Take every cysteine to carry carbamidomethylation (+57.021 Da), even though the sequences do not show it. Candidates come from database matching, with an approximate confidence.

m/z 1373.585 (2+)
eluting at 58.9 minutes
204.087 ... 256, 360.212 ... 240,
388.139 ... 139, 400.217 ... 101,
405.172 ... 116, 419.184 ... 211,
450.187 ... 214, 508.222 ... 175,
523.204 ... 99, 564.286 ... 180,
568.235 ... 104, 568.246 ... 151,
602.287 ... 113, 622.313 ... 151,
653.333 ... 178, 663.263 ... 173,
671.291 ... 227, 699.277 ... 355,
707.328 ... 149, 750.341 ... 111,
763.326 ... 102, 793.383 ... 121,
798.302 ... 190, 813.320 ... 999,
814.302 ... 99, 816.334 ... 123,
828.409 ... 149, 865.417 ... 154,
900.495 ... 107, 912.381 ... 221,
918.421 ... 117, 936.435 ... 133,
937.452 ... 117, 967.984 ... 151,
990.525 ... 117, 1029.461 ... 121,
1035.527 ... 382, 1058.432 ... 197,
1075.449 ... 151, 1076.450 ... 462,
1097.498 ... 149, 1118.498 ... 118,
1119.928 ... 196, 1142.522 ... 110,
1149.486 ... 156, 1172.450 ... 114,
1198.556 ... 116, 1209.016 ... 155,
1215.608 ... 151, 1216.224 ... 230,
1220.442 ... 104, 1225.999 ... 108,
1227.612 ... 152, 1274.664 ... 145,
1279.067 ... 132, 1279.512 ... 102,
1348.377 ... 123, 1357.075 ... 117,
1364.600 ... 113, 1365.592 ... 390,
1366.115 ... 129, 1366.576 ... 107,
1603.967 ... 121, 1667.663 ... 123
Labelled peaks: 405.17 (y4); 568.24 (y5 +Y); 699.28 (y6 +M); 813.32 (y7 +N); 912.38 (y8 +V); 1075.45 (y9 +Y); 707.33 (b7); 865.42 (b9 +GT); 936.44 (b10 +A); 1035.53 (b11 +V); 1198.56 (b12 +Y); 388.14 (y4-NH3); 1058.43 (y9-NH3); 602.29 (b6-H2O); 918.42 (b10-H2O); 1364.60 (parent-H2O 2+); 508.22 (NMYV internal)
Leading candidate: ITYGQGSGTAVYNNNMYVNMYNTGN
Reliability: 0.90
Bond coverage: 11 of 24
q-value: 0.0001
From protein: Olfactomedin-4 (OLFM4, Q6UX06)
Protein positions: 323-347
Taxon: Homo sapiens

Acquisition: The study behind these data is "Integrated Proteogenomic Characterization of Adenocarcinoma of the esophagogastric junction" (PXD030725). The biological material was derived from Homo sapiens. The sample: material: esophagogastric junction tissue. Protease used: trypsin. Spectrometer: autoflex.